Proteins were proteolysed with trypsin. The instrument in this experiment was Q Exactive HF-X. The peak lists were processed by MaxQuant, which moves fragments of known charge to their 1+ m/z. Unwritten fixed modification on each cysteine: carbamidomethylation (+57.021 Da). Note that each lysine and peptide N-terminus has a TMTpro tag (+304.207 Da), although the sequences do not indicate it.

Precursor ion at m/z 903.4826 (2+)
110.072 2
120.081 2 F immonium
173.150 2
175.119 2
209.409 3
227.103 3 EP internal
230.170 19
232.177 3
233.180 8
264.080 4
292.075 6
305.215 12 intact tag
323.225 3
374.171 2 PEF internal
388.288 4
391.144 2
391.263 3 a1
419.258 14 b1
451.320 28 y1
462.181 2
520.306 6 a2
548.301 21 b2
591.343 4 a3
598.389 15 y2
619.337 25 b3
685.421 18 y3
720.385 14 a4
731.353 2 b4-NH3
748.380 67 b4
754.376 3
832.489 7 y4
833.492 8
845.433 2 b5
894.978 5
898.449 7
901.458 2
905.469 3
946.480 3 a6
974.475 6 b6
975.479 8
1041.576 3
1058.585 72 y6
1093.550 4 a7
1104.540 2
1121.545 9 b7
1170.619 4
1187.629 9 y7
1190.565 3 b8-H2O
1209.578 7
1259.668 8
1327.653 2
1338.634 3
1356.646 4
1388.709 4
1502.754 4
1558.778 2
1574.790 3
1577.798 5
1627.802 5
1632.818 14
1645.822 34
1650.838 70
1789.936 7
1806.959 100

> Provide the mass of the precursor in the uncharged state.
1804.951 Da, where the mass equals 2 times (m/z − 1.00728).

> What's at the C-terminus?
Lysine, symbol K.

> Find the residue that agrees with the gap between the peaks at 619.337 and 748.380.
Taking the difference yields 129.043, in agreement with glutamate (E), residue mass 129.043.

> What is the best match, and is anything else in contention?
- NEAEPEFSFK: firm